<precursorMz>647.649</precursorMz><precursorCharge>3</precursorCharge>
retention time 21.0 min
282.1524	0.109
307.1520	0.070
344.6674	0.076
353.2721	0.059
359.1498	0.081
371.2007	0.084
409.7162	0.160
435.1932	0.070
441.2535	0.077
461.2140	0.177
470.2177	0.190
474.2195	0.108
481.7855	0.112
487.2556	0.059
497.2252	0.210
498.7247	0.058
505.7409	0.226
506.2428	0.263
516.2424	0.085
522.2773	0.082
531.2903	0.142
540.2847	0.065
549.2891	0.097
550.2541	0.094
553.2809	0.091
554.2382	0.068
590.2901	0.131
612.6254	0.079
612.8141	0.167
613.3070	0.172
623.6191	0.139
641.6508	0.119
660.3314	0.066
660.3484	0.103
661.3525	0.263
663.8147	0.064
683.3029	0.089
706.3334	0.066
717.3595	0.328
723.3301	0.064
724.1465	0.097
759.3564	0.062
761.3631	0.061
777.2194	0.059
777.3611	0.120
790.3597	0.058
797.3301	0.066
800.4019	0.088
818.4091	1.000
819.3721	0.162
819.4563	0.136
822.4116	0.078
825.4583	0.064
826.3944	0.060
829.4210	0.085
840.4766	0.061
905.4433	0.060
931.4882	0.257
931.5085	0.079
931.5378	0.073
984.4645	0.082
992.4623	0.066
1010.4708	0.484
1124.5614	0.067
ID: GSNKYSSTNAITGEEVQR
Probability correct: 0.90
Molecular formula: C79H129N25O32 | Monoisotopic mass: 1939.9235 Da | Intensity explained: 48% | Cleavages seen: 7 of 17 | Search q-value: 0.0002 | Order not fixed by the main ion series: G1-Y5, S6-N9, E15-R18
Marked peaks: 818.4091 is y7, 1010.4708 is b10, 717.3595 is y6, 506.2428 is b10^2 M+1, 931.4882 is y8, 505.7409 is b10^2, 497.2252 is b10-NH3^2, 470.2177 is b9^2, 461.2140 is b9-H2O^2, 531.2903 is y4, 641.6508 is parent-H2O^3, 550.2541 is b5, 553.2809 is b11-H2O^2, 800.4019 is y7-H2O, 660.3314 is y5, 706.3334 is b7-H2O, 992.4623 is b10-H2O, 761.3631 is b15-H2O^2

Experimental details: Sampled organism(s): Arabidopsis thaliana. Conditions of this sample: material: seedlings; time: 10 days; extract: anti-GFP immunoprecipitation. Enzyme: trypsin. Mass spectrometer timsTOF Pro, fragmentation CID.